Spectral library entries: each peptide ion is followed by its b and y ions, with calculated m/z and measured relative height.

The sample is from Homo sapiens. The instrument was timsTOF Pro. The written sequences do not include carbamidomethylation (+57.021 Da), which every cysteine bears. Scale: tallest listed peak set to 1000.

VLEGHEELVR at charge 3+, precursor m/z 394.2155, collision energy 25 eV
(387.271 441) y3 / (391.711 402) y6 2+ / (420.222 662) y7 2+ / (516.314 819) y4 / (645.357 851) y5 / (665.325 701) b6 / (782.416 496) y6 / (839.437 1000) y7 / (968.480 449) y8

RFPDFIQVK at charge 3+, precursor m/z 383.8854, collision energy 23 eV
(304.177 430) b2 / (374.240 424) y3 / (487.324 510) y4 / (516.257 1000) b4 / (634.392 305) y5 / (663.325 603) b5 / (749.419 384) y6

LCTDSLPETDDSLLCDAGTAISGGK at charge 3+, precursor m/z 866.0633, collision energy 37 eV
(261.156 416) y3 / (274.122 604) b2 / (348.188 565) y4 / (375.170 198) b3 / (461.272 251) y5 / (490.197 324) b4 / (518.740 386) y11 2+ / (532.309 512) y6 / (575.282 1000) y12 2+ / (577.229 565) b5
(633.357 242) y7 / (690.313 691) b6 / (690.378 217) y8 / (761.415 556) y9 / (787.365 193) b7 / (840.891 304) y17 2+ / (876.442 444) y10 / (953.939 97) y19 2+ / (1017.456 53) b9 / (1036.473 444) y11
(1149.557 324) y12 / (1262.641 338) y13 / (1334.542 164) b12 / (1447.626 420) b13

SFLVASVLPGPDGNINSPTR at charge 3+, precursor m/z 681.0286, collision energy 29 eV
(235.108 476) b2 / (276.167 276) y2 / (348.192 472) b3 / (373.219 596) y3 / (401.214 396) y7 2+ / (447.260 196) b4 / (460.251 184) y4 / (518.297 296) b5 / (535.765 404) y10 2+ / (564.276 288) y11 2+
(574.294 640) y5 / (605.329 396) b6 / (612.802 1000) y12 2+ / (669.344 472) y13 2+ / (687.378 304) y6 / (704.398 200) b7 / (797.913 372) y16 2+ / (801.421 484) y7 / (817.482 252) b8 / (858.443 372) y8
(903.989 424) y18 2+ / (973.470 400) y9 / (1070.522 164) y10 / (1127.544 48) y11 / (1224.597 336) y12 / (1337.681 152) y13

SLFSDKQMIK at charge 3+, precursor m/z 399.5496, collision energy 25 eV
(324.199 551) y5 2+ / (381.713 1000) y6 2+ / (391.237 681) y3 / (425.229 398) y7 2+ / (469.226 609) b8 2+ / (498.763 812) y8 2+ / (519.296 609) y4 / (550.251 464) b5 / (647.391 551) y5 / (762.418 304) y6
(849.450 493) y7

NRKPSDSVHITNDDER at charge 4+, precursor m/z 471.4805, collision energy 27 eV
(304.162 705) y2 / (393.199 76) b7 2+ / (399.246 227) b3 / (419.188 651) y3 / (511.262 697) b9 2+ / (534.215 947) y4 / (648.258 917) y5 / (694.308 871) y12 2+ / (698.358 1000) b6 / (732.863 545) b13 2+
(749.306 515) y6 / (785.390 750) b7 / (862.390 462) y7 / (884.458 462) b8 / (999.449 333) y8

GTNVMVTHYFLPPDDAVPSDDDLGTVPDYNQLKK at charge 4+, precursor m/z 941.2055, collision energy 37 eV
(503.272 1000) y8 2+ / (552.806 579) y9 2+ / (575.771 497) b10 2+ / (630.393 214) y5 / (631.841 738) y11 2+ / (879.911 503) b16 2+ / (929.446 62) b17 2+ / (952.965 689) y17 2+ / (1002.500 717) y18 2+ / (1005.536 234) y8
(1095.532 814) y20 2+ / (1150.535 186) b10 / (1250.098 510) y23 2+ / (1263.619 62) b11

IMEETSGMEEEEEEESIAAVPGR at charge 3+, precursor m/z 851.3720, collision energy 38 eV
(245.132 249) b2 / (329.193 1000) y3 / (374.174 308) b3 / (428.262 994) y4 / (499.299 781) y5 / (570.336 822) y6 / (604.265 296) b5 / (683.420 763) y7 / (691.297 349) b6 / (748.318 207) b7
(770.452 485) y8 / (879.359 444) b8 / (899.495 243) y9 / (1008.401 367) b9 / (1028.537 260) y10 / (1137.444 302) b10 / (1157.580 426) y11 / (1266.486 219) b11 / (1286.622 231) y12 / (1524.572 237) b13

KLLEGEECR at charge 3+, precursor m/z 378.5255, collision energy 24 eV
(335.150 633) y2 / (355.270 658) b3 / (464.192 1000) y3 / (484.313 633) b4 / (541.334 400) b5 / (593.235 858) y4 / (650.256 975) y5 / (670.377 892) b6

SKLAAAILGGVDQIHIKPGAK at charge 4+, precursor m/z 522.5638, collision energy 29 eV
(216.134 197) b2 / (275.171 337) y3 / (328.211 346) b7 2+ / (329.218 204) b3 / (372.224 281) y4 / (375.735 301) y7 2+ / (384.753 317) b8 2+ / (400.255 240) b4 / (413.263 314) b9 2+ / (432.277 363) y8 2+
(471.293 104) b5 / (496.306 366) y9 2+ / (500.319 246) y5 / (542.330 660) b6 / (553.819 272) y10 2+ / (603.354 291) y11 2+ / (613.403 275) y6 / (631.864 243) y12 2+ / (655.414 207) b7 / (660.375 1000) y13 2+
(716.917 110) y14 2+ / (750.462 278) y7 / (863.546 181) y8

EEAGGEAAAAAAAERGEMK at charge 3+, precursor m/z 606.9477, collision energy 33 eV
(278.153 701) y2 / (407.196 570) y3 / (481.740 860) y9 2+ / (517.258 626) y10 2+ / (552.777 617) y11 2+ / (588.296 617) y12 2+ / (620.318 729) y5 / (623.814 878) y13 2+ / (716.846 1000) y15 2+ / (745.357 542) y16 2+
(749.361 93) y6 / (780.875 636) y17 2+ / (820.398 748) y7 / (891.435 495) y8 / (962.472 486) y9 / (1033.510 851) y10 / (1104.547 710) y11 / (1175.584 589) y12 / (1246.621 673) y13

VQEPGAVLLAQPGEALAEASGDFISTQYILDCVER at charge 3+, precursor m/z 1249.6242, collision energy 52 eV
(357.177 676) b3 / (403.230 829) y3 / (454.230 647) b4 / (511.251 638) b5 / (563.261 238) y4 / (582.288 609) b6 / (678.288 524) y5 / (681.357 924) b7 / (791.372 581) y6 / (794.441 200) b8
(904.456 791) y7 / (907.525 86) b9 / (978.562 1000) b10 / (987.467 505) y17 2+ / (1067.519 409) y8 / (1106.620 238) b11 / (1195.578 628) y9 / (1321.126 628) y24 2+ / (1385.155 448) y25 2+ / (1496.741 448) y12

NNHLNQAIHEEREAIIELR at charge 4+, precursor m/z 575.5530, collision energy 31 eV
(288.203 237) y2 / (417.246 301) y3 / (479.236 326) b4 / (564.822 356) y9 2+ / (586.284 267) b10 2+ / (593.279 242) b5 / (697.873 1000) y11 2+ / (754.415 246) y12 2+ / (789.934 106) y13 2+ / (792.375 326) b7
(793.377 208) b13 2+ / (910.984 259) y15 2+